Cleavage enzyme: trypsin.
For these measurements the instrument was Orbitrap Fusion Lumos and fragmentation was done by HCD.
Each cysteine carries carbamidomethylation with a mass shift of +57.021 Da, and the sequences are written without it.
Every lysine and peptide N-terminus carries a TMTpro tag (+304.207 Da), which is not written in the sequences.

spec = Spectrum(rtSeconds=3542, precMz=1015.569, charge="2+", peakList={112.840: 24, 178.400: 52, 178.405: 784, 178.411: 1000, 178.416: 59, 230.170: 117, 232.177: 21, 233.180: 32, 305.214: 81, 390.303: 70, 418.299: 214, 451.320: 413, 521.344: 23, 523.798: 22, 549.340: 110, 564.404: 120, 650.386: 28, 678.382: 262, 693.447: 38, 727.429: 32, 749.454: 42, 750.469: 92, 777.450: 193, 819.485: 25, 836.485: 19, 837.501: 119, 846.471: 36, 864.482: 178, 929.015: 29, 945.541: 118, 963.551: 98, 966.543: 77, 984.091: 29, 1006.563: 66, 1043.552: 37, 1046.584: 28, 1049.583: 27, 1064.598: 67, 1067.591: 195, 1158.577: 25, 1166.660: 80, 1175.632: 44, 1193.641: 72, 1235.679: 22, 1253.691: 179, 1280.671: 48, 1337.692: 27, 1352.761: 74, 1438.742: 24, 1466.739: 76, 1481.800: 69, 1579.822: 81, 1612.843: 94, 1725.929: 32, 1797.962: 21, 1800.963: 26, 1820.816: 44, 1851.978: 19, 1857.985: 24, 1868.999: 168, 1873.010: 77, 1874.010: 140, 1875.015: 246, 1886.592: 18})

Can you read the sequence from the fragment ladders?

The precursor, m/z 1015.569 with charge state 2+, has neutral mass 2029.123 Da.

y series | from C-terminus | start H2O + H+ (19.018):
y1 451.320: +432.302 = K(+304.21)
y2 564.404: +113.084 = L/I
y3 693.447: +129.043 = E
y4 750.469: +57.022 = G
y5 837.501: +87.032 = S
y6 966.543: +129.042 = E
y7 1067.591: +101.048 = T
y8 1166.660: +99.069 = V
y9 1253.691: +87.031 = S
y10 1352.761: +99.070 = V
y11 1481.800: +129.039 = E
y12 1612.843: +131.043 = M
Difference between MH+ and the last y ion: 417.29 = L/I with the terminal +304.21

b series | from N-terminus | start H+ (1.007):
b1 418.299: +417.292 = L/I with the terminal +304.21
b2 549.340: +131.041 = M
b3 678.382: +129.042 = E
b4 777.450: +99.068 = V
b5 864.482: +87.032 = S
b6 963.551: +99.069 = V
b7 1064.598: +101.047 = T
b8 1193.641: +129.043 = E
b9 1280.671: +87.030 = S
b10 1337.692: +57.021 = G
b11 1466.739: +129.047 = E
b12 1579.822: +113.083 = L/I
Last b ion to whole peptide (MH+, less water): 432.30 = K(+304.21)

The peptide assignment is LMEVSVTESGEIK, for which the calculated mass is 2029.126 Da. The ladders do not distinguish L from I.

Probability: 99%
Explained peaks:
y1 451.320
y2 564.404
y3 693.447
y4 750.469
y5 837.501
y6 966.543
y7 1067.591
y8 1166.660
y9 1253.691
y10 1352.761
y11 1481.800
y12 1612.843
b1 418.299
b2 549.340
b3 678.382
b4 777.450
b5 864.482
b6 963.551
b7 1064.598
b8 1193.641
b9 1280.671
b10 1337.692
b11 1466.739
b12 1579.822
y5-H2O 819.485
y7-H2O 1049.583
y9-H2O 1235.679
b5-H2O 846.471
b6-H2O 945.541
b7-H2O 1046.584
b8-H2O 1175.632
a1 390.303
a2 521.344
a3 650.386
a4 749.454
a5 836.485
a11 1438.742
parent-H2O++ 1006.563
tag ion 305.214